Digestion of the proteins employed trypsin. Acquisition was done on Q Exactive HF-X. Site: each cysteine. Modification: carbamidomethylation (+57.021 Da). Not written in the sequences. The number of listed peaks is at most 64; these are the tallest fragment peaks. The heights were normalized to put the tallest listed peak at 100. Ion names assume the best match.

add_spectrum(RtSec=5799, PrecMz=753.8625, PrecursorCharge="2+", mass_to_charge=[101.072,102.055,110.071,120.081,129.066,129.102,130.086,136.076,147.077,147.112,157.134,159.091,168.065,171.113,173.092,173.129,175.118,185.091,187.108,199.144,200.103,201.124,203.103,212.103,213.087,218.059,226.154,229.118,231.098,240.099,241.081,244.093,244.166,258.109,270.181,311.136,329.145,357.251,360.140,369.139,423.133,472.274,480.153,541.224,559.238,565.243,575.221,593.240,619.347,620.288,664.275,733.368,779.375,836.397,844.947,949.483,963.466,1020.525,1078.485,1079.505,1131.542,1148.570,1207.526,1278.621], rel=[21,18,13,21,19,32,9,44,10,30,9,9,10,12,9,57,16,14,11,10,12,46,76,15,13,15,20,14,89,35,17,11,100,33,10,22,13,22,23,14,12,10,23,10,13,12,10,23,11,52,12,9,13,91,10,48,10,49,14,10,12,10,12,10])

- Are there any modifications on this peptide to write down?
  None to report.

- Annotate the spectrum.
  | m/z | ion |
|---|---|
| 147.11 | y1+ |
| 620.29 | y5+ |
| 733.37 | y6+ |
| 963.47 | y8+ |
| 1078.49 | y9+ |
| 1207.53 | y10+ |
| 201.12 | b2+ |
| 129.10 | y1-H2O+ |
| 130.09 | y1-NH3+ |
| 173.13 | a2+ |
| 102.06 | imm. E |

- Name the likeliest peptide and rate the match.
  SIVEDETLPNMMK
Confidence: 99%

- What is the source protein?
  Phospholipase B1, membrane-associated (DPMN_094841, A0A9D4L5F2, Dreissena polymorpha), residues 123 to 135.